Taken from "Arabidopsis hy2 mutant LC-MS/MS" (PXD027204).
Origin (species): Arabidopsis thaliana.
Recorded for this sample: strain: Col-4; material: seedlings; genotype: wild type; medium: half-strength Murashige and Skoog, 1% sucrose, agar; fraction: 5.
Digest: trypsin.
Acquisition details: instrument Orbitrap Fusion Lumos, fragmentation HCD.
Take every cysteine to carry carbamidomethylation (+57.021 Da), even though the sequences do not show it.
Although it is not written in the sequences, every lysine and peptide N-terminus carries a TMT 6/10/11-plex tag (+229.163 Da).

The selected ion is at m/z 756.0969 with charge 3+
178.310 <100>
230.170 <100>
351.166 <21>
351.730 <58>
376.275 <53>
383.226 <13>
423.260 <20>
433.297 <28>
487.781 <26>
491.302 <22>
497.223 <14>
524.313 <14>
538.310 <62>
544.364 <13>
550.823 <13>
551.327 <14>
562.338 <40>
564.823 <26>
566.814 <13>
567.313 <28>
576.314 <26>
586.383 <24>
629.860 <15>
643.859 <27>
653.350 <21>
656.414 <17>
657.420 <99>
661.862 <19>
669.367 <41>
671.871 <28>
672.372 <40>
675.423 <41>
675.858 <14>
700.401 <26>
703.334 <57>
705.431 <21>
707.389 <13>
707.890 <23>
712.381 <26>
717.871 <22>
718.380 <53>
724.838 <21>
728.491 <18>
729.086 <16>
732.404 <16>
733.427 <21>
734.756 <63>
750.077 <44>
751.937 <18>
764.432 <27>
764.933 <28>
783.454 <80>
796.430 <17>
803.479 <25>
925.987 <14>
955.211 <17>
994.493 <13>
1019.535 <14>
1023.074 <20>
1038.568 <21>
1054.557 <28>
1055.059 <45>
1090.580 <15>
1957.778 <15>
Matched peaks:
- 376.275: y1 +K
- 433.297: y2 +G
- 562.338: y3 +E
- 675.423: y4 +I
- 803.479: y5 +Q
- 538.310: b5++
- 675.858: b7++ +M(ox)Q
- 732.404: b8++ +L
- 796.430: b9++ +Q
- 657.420: y4-H2O
- 230.170: cleaved tag
ID: FKPEDM(ox)QLQIEGK
Probability correct: 99%
Next best: n/a
Mods: oxidation on M6; Chemical formula: C93[13C]12H171N20[15N]3O29S; Precursor error: +1.8 ppm; Share of listed intensity explained: 26%; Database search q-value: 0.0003; Measured neutral mass: 2265.269 Da